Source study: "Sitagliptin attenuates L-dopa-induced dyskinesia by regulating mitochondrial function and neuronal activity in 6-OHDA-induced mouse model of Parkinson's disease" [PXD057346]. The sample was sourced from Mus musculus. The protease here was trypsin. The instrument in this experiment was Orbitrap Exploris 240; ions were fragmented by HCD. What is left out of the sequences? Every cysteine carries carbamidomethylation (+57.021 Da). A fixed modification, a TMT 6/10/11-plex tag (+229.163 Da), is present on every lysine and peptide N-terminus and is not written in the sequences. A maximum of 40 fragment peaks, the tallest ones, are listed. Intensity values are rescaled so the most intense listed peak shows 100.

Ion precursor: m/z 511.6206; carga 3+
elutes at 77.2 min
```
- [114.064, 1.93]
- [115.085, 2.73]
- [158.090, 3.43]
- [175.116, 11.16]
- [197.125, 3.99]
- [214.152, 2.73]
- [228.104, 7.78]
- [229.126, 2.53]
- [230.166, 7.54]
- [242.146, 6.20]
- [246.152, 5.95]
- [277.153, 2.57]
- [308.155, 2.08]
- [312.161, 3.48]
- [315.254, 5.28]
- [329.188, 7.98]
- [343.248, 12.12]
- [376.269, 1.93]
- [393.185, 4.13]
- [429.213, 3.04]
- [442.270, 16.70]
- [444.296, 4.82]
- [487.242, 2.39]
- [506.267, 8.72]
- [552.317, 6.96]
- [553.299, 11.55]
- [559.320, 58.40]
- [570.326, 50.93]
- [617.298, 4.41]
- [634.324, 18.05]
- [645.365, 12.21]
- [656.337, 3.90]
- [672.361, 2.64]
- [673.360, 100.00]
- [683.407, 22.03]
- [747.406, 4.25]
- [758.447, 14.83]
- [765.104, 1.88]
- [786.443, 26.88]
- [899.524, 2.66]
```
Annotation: y1-NH3 158.090, y1 175.116, LQ-CO internal 214.152, y2-NH3 229.126, whole tag 230.166, LQ internal 242.146, y2 246.152, a1 315.254, y3-CH4SO 329.188, b1 343.248, y3 393.185, y4-CH4SO 442.270, b2 444.296, y4 506.267, b3 559.320, y5-CH4SO 570.326, y5-NH3 617.298, y5 634.324, a4 645.365, b4-NH3 656.337, b4 673.360, y6-CH4SO 683.407, y6 747.406, a5 758.447, b5 786.443, b6 899.524
Top hit: ITDNLLQLM[Oxidation]AR (confidence 0.99)
Elemental formula: C63[13C]4H118N17[15N]O20S
Calculated mass: 1531.8595 Da
Error: -12.7 ppm
Matched intensity: 88%
Backbone bonds with an ion: 10 of 10
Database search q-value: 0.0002
Species: Mus musculus
Neutral mass: 1531.840 Da